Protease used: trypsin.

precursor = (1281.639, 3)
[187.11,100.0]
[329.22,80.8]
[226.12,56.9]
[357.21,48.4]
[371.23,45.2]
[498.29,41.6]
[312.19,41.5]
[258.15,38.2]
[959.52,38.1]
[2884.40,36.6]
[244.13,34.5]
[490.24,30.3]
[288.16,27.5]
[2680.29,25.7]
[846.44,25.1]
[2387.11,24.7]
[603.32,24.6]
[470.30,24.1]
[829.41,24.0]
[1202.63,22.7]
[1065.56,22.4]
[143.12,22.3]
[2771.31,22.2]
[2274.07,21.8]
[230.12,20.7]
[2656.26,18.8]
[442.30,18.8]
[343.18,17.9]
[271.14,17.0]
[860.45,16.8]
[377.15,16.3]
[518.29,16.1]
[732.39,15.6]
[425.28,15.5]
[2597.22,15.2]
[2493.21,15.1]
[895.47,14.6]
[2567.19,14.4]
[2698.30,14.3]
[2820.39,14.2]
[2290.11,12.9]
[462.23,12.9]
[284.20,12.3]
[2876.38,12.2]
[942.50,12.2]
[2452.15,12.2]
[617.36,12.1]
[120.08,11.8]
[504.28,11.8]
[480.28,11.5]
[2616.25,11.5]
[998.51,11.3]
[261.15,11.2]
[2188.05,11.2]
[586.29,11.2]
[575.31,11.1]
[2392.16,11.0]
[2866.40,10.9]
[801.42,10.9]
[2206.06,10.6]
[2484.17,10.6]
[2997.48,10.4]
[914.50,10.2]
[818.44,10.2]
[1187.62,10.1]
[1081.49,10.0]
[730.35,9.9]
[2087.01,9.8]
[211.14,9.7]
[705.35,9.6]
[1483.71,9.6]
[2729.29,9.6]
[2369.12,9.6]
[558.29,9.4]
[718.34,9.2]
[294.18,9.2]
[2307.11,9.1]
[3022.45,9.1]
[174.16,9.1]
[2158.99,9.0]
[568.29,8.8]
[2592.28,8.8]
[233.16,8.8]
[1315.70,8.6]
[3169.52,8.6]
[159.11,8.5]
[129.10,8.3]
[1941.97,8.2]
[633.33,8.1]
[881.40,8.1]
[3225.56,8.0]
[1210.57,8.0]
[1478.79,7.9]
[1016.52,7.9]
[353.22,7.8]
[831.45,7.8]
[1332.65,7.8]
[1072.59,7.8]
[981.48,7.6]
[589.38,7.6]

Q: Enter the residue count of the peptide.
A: 34 amino acid residues.

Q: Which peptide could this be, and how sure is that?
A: VSGILFDNIIDYTTYFGTNTEYIHGIHM(ox)LPLTPA (confident)

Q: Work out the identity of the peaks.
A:
- 120.08: Imm-F
- 187.11: b2
- 211.14: internal LP
- 226.12: b3-H2O
- 244.13: b3
- 258.15: internal SGI
- 284.20: internal GIL
- 288.16: y3
- 294.18: internal PLT-H2O
- 312.19: internal PLT
- 329.22: a4
- 357.21: b4
- 371.23: internal SGIL
- 425.28: internal LPLT
- 442.30: a5
- 470.30: b5
- 480.28: y5-H2O
- 498.29: y5
- 617.36: b6
- 732.39: b7
- 818.44: a8
- 829.41: b8-NH3
- 846.44: b8
- 895.47: y8
- 942.50: b9-NH3
- 959.52: b9
- 1065.56: y10
- 1072.59: b10
- 1187.62: b11
- 1202.63: y11
- 1478.79: y13
- 2274.07: y20-NH3
- 2392.16: y21
- 2493.21: y22
- 2592.28: y23-CH4SO
- 2656.26: y23
- 2771.31: y24
- 2820.39: y25-CH4SO
- 2866.40: y25-H2O
- 2884.40: y25
- 2997.48: y26

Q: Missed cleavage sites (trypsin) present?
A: None.